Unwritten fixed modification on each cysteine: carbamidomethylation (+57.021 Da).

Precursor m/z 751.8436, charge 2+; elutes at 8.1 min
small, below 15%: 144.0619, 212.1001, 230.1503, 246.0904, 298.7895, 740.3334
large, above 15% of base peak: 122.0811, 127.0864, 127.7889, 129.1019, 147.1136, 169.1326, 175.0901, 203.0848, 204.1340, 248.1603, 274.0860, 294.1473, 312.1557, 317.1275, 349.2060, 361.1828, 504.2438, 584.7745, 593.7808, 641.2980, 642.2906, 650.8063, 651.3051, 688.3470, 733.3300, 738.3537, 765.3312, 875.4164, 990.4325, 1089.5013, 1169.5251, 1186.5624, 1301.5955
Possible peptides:
* AMNPVDHPHGGGEGK (confidence 99%)
Precursor error: -0.4 ppm
Bond coverage: 10 of 14
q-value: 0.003
Peptide ends: one end was not made by the enzyme
Residues the ladder does not order: A1-M2, G10-E13
Fragment assignments:
129.1019	y1-H2O
147.1136	y1
175.0901	a2
203.0848	b2
204.1340	y2
246.0904	internal-MN
312.1557	internal-PVD
317.1275	b3
504.2438	y6
584.7745	y12-H2O(2+)
593.7808	y12(2+)
641.2980	y7
642.2906	y13-NH3(2+)
650.8063	y13(2+)
651.3051	y13(2+) isotope
738.3537	y8
765.3312	b7
875.4164	y9
990.4325	y10
1089.5013	y11
1169.5251	y12-NH3
1186.5624	y12

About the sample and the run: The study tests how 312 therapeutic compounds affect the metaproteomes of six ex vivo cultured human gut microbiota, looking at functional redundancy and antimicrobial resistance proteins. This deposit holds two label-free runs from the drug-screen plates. Sample conditions: organism: human gut metagenome; material: feces (ex vivo cultured gut microbiota). Proteins were subjected to digestion with trypsin. Peptides were fragmented with HCD and the spectra were recorded on Orbitrap Exploris 480.